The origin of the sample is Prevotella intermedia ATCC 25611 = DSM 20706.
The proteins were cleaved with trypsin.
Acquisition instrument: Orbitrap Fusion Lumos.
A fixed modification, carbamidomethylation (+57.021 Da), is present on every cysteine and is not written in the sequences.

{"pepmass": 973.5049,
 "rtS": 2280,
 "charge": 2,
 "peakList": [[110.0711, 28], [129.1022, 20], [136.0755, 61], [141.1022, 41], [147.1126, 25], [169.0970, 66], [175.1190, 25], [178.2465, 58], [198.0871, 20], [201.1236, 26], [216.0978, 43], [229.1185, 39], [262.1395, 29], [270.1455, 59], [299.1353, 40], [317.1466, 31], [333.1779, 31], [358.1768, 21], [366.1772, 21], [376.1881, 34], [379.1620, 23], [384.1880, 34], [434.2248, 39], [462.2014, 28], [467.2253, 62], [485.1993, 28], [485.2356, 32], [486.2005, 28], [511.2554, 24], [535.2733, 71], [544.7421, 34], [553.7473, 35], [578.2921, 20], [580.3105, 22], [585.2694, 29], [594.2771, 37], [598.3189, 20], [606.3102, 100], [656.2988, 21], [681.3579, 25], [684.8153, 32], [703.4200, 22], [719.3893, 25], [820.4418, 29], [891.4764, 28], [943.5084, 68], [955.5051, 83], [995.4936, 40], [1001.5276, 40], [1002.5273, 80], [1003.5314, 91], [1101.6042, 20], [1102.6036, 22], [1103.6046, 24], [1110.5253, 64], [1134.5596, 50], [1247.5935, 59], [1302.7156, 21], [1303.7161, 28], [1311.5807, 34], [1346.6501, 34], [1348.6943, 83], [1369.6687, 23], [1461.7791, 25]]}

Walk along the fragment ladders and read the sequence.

Charge 2+ and m/z 973.5049 put the neutral mass of the precursor at 1944.995 Da.

y series, read from the C-terminus, beginning at water plus a proton (19.018):
y1 147.1126: +128.0948 = K
y2 262.1395: +115.0269 = D
y3 333.1779: +71.0384 = A
y4 434.2248: +101.0469 = T
y5 535.2733: +101.0485 = T
y6 606.3102: +71.0369 = A
y7 719.3893: +113.0791 = L/I
y8 820.4418: +101.0525 = T
y9 891.4764: +71.0346 = A
y11 1134.5596: +243.0832 = tentatively D + Q, or E + N, or G + W, order unknown
y13 1348.6943: +214.1347 = tentatively L/I + T, order unknown
y14 1461.7791: +113.0848 = L/I
Mass difference, last y ion to MH+: 484.22 = residues not identified by this step

For the b series, read from the N-terminus and start from a proton (1.007):
b2 169.0970: +168.0897 = tentatively A + P, order unknown
b3 270.1455: +101.0485 = T
b4 384.1880: +114.0425 = N
b5 485.2356: +101.0476 = T
b6 598.3189: +113.0833 = L/I

These singly charged ions give only part of the sequence: <gap 168.0897>TNTL<gap 214.1347><gap 243.0832>ATLATTADK. Read L as L or I.

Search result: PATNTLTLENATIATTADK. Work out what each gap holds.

The gap of 168.0897 is PA, calculated 168.090.
The gap of 214.1347 is TL, calculated 214.132.
The gap of 243.0832 is EN, calculated 243.086.
The whole peptide comes to 1945.000 Da, against 1944.995 measured.

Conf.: 99%
Assignments:
147.1126,y1
262.1395,y2
333.1779,y3
434.2248,y4
535.2733,y5
606.3102,y6
719.3893,y7
820.4418,y8
891.4764,y9
1134.5596,y11
1348.6943,y13
1461.7791,y14
169.0970,b2
270.1455,b3
384.1880,b4
485.2356,b5
598.3189,b6
129.1022,y1-H2O
366.1772,b4-H2O
467.2253,b5-H2O
580.3105,b6-H2O
681.3579,b7-H2O
141.1022,a2
299.1353,internal-TNT-H2O
317.1466,internal-TNT